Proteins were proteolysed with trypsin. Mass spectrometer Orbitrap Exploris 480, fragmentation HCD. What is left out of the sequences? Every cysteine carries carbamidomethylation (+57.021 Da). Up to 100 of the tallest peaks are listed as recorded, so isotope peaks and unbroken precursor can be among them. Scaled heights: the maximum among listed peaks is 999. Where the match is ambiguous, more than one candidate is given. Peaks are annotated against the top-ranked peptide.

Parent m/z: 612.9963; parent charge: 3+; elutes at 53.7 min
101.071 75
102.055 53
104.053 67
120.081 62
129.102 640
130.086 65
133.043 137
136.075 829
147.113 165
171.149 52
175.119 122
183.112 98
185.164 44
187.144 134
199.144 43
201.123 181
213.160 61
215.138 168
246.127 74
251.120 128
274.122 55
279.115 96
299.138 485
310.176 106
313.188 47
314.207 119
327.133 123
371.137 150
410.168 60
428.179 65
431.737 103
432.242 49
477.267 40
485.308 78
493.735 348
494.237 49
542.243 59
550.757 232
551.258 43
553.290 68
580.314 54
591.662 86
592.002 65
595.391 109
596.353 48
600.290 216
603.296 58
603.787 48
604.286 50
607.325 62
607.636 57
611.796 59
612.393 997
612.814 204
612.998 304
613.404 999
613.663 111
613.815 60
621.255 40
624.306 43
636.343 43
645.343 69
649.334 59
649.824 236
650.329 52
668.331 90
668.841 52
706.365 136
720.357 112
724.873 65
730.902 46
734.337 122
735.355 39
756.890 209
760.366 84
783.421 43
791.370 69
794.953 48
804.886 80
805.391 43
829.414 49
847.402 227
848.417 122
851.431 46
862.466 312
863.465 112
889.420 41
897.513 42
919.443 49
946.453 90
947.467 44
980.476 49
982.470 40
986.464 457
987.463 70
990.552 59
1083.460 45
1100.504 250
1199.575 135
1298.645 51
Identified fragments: 147.113 y1, 310.176 y2, 862.466 y7, 431.737 y7²⁺, 990.552 y8, 730.902 y12²⁺, 794.953 y13²⁺, 621.255 b5, 734.337 b6, 129.102 y1-H2O, 130.086 y1-NH3, 313.188 b3-CH4SO, 783.421 b7-CH4SO, 829.414 b7-H2O, 649.824 b11-NH3²⁺, 706.365 b12-NH3²⁺, 591.662 parent-CH4SO³⁺, 607.325 parent-NH3³⁺, 612.998 parent³⁺, 102.055 immonium E, 104.053 immonium M, 136.075 immonium Y, 432.242 y7²⁺ M+1, 592.002 parent-CH4SO³⁺ M+1, 650.329 b11-NH3²⁺ M+1, 863.465 y7 M+1
Candidates, best first: {"M[Oxidation]TKEDIIKPENLVYK": "confident, 99%"}
Mods: oxidation on M1
Molecular formula: C82H137N19O26S
Monoisotopic mass: 1835.9703 Da
Precursor mass error: -1.7 ppm
Observed mass: 1835.967 Da
Order not fixed by the main ion series: M1-T2, E4-D5, P9-V13
Likely co-fragmented peptide: YYTIVVNPEDNNNKR, charge 3, m/z 613.64; its peaks: 175.119 y1, 327.133 b2, 428.179 b3, 645.343 y5, 760.366 y6, 986.464 y8, 1100.504 y9, 1199.575 y10, 1298.645 y11